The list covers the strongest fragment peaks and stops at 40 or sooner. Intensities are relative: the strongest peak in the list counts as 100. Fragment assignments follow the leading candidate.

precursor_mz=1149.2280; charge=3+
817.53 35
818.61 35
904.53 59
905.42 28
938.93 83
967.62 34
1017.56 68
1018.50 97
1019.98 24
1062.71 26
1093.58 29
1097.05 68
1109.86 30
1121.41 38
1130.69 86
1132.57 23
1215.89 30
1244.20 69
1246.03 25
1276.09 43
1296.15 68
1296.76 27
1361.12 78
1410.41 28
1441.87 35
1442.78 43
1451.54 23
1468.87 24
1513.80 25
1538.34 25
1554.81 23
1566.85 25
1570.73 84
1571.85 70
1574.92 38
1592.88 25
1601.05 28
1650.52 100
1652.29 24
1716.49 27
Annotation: 817.53 (y8) | 904.53 (y9) | 1017.56 (y10) | 1130.69 (y11) | 1441.87 (y14) | 938.93 (y18^2) | 1296.15 (y25^2) | 1361.12 (y26^2) | 1410.41 (y27^2) | 1570.73 (b16) | 967.62 (b19^2) | 1601.05 (b32^2) | 1650.52 (b33^2) | 905.42 (y9 13C) | 1571.85 (b16 13C)
Candidates, best first: {"DLAGNGVVESSN[Deamidated]NQAIDTM[Oxidation]APTLIISDDNVGAVK": 0.20, "DLAGNGVVESSNN[Deamidated]QAIDTM[Oxidation]APTLIISDDNVGAVK": 0.20, "DLAGN[Deamidated]GVVESSNNQAIDTM[Oxidation]APTLIISDDNVGAVK": 0.20, "DLAGNGVVESSNNQ[Deamidated]AIDTM[Oxidation]APTLIISDDNVGAVK": 0.10, "none of these": 0.30}
These differ only in where the modification sits.
Neutral mass: 3444.662 Da

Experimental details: Organisms in this study: Bathymodiolus thermophilus and Bathymodiolus azoricus. enzyme=trypsin. Expect fragment mass errors of up to 0.5 m/z.